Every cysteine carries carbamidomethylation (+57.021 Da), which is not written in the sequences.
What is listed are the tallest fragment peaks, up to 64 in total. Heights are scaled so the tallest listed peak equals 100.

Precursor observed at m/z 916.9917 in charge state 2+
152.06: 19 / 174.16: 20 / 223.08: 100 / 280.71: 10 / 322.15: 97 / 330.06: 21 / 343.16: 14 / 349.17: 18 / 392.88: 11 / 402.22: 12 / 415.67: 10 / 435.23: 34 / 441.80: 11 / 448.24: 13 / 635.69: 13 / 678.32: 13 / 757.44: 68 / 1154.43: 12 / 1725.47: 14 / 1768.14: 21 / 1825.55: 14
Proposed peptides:
* [Formyl]-GHVIDQVAEVPLVVSDK	uncertain
Observed mass: 1831.969 Da
Fragment ions: 223.08 = b2; 322.15 = b3; 757.44 = y7; 435.23 = b4; 349.17 = y3; 343.16 = internal-DQV; 678.32 = b6; 448.24 = y4

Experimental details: organism=Caenorhabditis elegans. Conditions of this sample: material: whole worm lysate, RNA bait pulldown; time: gravid adult; medium: NGM plates with E. coli HB101. Proteins were digested with trypsin. Data acquired on Q Exactive. Fragments with a clear isotope pattern were recalculated as singly charged ions.